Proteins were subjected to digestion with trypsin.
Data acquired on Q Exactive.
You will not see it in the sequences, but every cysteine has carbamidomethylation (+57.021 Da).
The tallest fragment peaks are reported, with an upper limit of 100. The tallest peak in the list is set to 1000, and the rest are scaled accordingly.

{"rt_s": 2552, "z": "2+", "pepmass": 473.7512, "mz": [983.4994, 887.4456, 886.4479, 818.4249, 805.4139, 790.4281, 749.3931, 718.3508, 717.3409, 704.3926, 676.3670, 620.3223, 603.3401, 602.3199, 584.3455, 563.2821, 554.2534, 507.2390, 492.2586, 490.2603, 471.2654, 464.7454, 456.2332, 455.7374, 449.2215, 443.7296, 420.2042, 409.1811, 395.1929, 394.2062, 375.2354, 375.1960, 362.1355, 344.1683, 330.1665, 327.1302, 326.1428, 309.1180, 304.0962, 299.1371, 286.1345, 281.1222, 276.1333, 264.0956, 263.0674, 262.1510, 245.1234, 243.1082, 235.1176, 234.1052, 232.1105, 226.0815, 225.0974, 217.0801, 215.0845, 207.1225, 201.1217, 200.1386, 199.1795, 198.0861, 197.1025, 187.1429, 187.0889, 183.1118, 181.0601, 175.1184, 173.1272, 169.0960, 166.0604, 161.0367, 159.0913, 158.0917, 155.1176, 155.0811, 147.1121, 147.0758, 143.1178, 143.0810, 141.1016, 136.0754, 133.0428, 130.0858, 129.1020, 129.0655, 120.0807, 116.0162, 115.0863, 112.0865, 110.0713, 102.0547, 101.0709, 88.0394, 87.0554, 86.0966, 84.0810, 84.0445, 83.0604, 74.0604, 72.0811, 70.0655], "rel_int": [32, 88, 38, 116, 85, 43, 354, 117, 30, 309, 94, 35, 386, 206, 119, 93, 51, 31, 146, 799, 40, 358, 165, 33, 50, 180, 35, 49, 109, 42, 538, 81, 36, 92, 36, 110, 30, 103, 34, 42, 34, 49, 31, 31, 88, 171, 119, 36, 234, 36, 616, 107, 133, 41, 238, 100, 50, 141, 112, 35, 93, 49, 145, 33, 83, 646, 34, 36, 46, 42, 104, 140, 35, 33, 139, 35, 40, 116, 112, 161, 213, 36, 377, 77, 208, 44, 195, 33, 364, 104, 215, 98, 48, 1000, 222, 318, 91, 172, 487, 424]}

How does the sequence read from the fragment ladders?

The neutral mass of the precursor (m/z 473.7512, 2+) is 945.488 Da.

From a start of water plus a proton (19.018), the y ions read from the C-terminal end:
y1 175.1184: +156.1006 = R
y2 262.1510: +87.0326 = S
y3 375.2354: +113.0844 = L/I
y4 490.2603: +115.0249 = D
y5 603.3401: +113.0798 = L/I
y6 704.3926: +101.0525 = T
y7 818.4249: +114.0323 = N
How far from the last y ion to MH+? 128.07 = Q

The matched peptide reads QNTLDLSR and has a calculated mass of 945.488 Da. The steps do not tell L from I, so the letters chosen there are not shown by the ladders.

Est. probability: 99%
Fragment ions:
ion	m/z
imm. T	74.0604
imm. Q-NH3	84.0445
imm. L/I	86.0966
imm. N	87.0554
imm. D	88.0394
a1	101.0709
imm. R-NH3	112.0865
y1-NH3	158.0917
y1	175.1184
b2-H2O	225.0974
b2-NH3	226.0815
b2	243.1082
y2-NH3	245.1234
y2	262.1510
b3-H2O	326.1428
b3-NH3	327.1302
internal TLD	330.1665
y3	375.2354
precursor-H2O 2+	464.7454
y4	490.2603
b5-H2O	554.2534
y5	603.3401
y6	704.3926
y7	818.4249